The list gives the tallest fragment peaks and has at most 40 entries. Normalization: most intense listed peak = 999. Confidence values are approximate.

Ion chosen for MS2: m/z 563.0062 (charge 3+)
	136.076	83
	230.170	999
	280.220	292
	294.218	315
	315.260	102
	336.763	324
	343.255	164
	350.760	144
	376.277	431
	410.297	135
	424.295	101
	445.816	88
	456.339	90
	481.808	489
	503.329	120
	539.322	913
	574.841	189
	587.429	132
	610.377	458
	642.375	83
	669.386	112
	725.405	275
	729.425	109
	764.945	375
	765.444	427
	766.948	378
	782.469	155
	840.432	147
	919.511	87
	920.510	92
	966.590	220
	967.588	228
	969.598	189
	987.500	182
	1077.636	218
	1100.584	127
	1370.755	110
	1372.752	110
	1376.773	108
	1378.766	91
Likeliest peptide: [+229.1629]-K[+229.1629]IFDDAYK[+229.1629]
Confidence: 0.99
Mass error: +0.4 ppm
Matched intensity: 55%
Bonds covered: 7 of 7
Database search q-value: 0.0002
Source protein: Vesicle-fusing ATPase (Nsf, Q9QUL6)
Precursor neutral mass: 1685.997 Da
Identified fragments:
* 376.277 = y1
* 610.377 = y3
* 725.405 = y4
* 840.432 = y5
* 987.500 = y6
* 1100.584 = y7
* 587.429 = b1
* 294.218 = b1++
* 350.760 = b2++
* 424.295 = b3++
* 481.808 = b4++
* 1077.636 = b5
* 539.322 = b5++
* 574.841 = b6++
* 136.076 = immonium Y
* 230.170 = tag ion

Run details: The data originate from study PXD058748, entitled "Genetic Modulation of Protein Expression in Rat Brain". The specimen is from Rattus norvegicus. The sample: material: whole brain. Cleavage enzyme: trypsin. Instrument and fragmentation method: Orbitrap Fusion, HCD.